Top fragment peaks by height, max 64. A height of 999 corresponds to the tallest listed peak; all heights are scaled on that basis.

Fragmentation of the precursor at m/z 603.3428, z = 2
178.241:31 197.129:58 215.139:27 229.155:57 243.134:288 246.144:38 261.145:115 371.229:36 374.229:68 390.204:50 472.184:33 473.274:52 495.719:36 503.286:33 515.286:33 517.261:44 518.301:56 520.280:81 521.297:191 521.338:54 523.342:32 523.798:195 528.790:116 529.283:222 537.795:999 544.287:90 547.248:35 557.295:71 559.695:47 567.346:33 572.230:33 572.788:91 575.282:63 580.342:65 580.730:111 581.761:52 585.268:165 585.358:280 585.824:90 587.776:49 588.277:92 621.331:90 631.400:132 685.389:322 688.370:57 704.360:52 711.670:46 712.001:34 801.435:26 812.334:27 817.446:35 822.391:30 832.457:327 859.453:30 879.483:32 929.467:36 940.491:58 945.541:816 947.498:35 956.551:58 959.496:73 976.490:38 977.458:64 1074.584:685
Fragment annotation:
- internal LT-H2O, 197.129
- internal LT, 215.139
- y2-H2O+, 243.134
- y2+, 261.145
- y3+, 374.229
- internal FLE, 390.204
- b8++, 473.274
- y4-H2O+, 503.286
- y4+, 521.297
- b9-H2O++, 528.790
- b9-NH3++, 529.283
- b9++, 537.795
- b6+, 685.389
- b7+, 832.457
- b8+, 945.541
- b9+, 1074.584
What it could be: {"KLTDNIFLEI": 0.90}
Chemical formula: C56H92N12O17 | Error: +0.6 ppm | Bond coverage: 4 of 9 | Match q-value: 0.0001 | From protein: Deoxynucleoside triphosphate triphosphohydrolase SAMHD1 (SAMHD1, Q9Y3Z3) | Neutral mass: 1204.671 Da | Stretches of unproven order: K1-I6

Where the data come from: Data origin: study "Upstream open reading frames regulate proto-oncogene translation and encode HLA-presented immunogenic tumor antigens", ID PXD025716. Material from Homo sapiens was analysed. Sample details: material: CD34-enriched hematopoietic progenitor cells from mobilized blood; clinical group: benign (no hematological malignancy); extract: HLA class I peptides (W6/32 immunoaffinity); method: nano-LC-MS/MS, Orbitrap Fusion Lumos, CID, positive. The experiment did not involve protease digestion of the sample. For these spectra the fragmentation method was CID.